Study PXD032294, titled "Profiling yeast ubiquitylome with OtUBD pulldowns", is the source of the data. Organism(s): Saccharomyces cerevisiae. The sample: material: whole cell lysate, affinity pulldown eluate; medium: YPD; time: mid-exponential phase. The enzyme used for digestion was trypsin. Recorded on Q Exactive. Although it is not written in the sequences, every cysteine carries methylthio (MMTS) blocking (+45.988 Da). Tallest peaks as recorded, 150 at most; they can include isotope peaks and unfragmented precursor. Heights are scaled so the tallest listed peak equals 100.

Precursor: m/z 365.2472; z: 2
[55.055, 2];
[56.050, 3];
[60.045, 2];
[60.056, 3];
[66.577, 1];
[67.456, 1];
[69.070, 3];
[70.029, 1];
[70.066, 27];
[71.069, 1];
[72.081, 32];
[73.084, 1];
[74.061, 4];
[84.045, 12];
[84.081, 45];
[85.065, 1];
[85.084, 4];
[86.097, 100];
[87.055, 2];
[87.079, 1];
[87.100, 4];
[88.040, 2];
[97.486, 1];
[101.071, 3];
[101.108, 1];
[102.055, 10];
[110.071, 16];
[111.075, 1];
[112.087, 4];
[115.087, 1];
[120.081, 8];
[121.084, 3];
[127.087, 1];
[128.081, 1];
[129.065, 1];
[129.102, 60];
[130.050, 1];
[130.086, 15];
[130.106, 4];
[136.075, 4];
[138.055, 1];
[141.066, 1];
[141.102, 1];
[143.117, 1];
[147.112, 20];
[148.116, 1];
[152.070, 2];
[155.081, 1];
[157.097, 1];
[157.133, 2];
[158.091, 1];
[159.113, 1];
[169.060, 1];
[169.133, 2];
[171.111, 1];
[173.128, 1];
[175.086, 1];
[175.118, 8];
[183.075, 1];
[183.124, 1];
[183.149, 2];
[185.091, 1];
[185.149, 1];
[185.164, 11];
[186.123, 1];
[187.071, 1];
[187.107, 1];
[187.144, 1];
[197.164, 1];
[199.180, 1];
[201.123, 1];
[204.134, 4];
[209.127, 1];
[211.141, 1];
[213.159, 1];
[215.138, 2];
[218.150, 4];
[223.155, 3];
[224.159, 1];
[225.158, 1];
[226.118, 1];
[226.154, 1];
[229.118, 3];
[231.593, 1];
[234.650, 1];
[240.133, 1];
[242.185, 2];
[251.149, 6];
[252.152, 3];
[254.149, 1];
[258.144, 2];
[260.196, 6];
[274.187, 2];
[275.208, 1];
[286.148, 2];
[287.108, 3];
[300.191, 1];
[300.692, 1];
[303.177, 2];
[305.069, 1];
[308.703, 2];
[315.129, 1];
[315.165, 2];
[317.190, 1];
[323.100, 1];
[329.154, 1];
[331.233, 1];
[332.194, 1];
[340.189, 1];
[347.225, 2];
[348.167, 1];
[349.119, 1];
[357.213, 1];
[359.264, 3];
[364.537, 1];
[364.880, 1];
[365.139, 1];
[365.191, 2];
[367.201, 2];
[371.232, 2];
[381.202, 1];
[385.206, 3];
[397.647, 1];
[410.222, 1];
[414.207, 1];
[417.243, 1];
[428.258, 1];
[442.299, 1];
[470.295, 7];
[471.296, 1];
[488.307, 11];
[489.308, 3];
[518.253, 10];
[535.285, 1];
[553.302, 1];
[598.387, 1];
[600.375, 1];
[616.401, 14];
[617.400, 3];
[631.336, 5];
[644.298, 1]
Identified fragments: 147.11 y1 +K | 260.20 y2 +L | 359.26 y3 +V | 187.11 b2 +VS | 300.19 b3 +L | 371.23 b4 +A | 470.30 b5 +V | 129.10 y1-H2O | 130.09 y1-NH3 | 242.19 y2-H2O | 159.11 a2 | 442.30 a5 | 60.05 immonium S | 72.08 immonium V | 84.08 immonium K-NH3 | 86.10 immonium L/I | 101.11 immonium K | 73.08 immonium V isotope | 85.08 immonium K-NH3 isotope | 87.10 immonium L/I isotope | 130.11 y1-H2O isotope | 148.12 y1 isotope | 471.30 b5 isotope
Matches:
  VSLAVLK - highly likely
Mass error: +0.3 ppm
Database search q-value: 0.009
Taxon: Saccharomyces cerevisiae
Order not shown by the fragments: V1-S2